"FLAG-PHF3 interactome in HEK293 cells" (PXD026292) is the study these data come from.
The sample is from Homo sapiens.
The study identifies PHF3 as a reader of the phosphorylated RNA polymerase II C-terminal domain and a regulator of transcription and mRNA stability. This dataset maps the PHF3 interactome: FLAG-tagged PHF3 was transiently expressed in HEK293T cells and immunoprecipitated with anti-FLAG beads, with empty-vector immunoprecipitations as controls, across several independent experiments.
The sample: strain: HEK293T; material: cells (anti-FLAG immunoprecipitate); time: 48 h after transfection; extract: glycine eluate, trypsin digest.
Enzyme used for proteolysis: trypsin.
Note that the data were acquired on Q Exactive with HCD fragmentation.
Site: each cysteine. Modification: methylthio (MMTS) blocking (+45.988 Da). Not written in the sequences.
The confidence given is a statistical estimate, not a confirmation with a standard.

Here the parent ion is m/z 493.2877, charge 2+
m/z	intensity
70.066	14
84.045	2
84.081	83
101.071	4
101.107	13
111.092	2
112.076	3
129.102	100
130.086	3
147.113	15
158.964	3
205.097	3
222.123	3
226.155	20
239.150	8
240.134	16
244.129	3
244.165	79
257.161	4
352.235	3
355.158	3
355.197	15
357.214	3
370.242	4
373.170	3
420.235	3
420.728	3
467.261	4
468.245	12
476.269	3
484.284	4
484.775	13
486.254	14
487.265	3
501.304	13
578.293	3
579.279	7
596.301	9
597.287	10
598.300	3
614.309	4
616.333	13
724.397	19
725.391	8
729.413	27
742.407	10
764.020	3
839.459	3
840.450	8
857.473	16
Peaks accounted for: 147.11: y1 +K, 244.17: y2 +P, 501.30: y4 +KE, 616.33: y5 +D, 729.41: y6 +I, 857.47: y7 +Q, 257.16: b2 +KQ, 370.24: b3 +I, 742.41: b6 +DKE, 839.46: b7 +P, 420.24: b7 2+, 129.10: y1-H2O, 130.09: y1-NH3, 226.16: y2-H2O, 355.20: y3-H2O, 840.45: y7-NH3, 420.73: y7-NH3 2+, 239.15: b2-H2O, 240.13: b2-NH3, 352.24: b3-H2O, 467.26: b4-H2O, 468.25: b4-NH3, 724.40: b6-H2O, 725.39: b6-NH3, 101.11: a1, 484.28: prec-H2O 2+, 484.78: prec-NH3 2+, 244.13: int. DK, 355.16: int. DKE-H2O, 357.21: int. IDK, 373.17: int. DKE, 486.25: int. IDKE, 70.07: immonium P, 84.05: immonium E-H2O, 84.08: immonium K-NH3, 101.07: immonium Q
Peptide call: KQIDKEPK
Match probability: 0.99
Modifications: none; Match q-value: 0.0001; Protein match: PHD finger protein 3 (PHF3, Q92576); Precursor neutral mass: 984.561 Da; Order taken from the database: K5-E6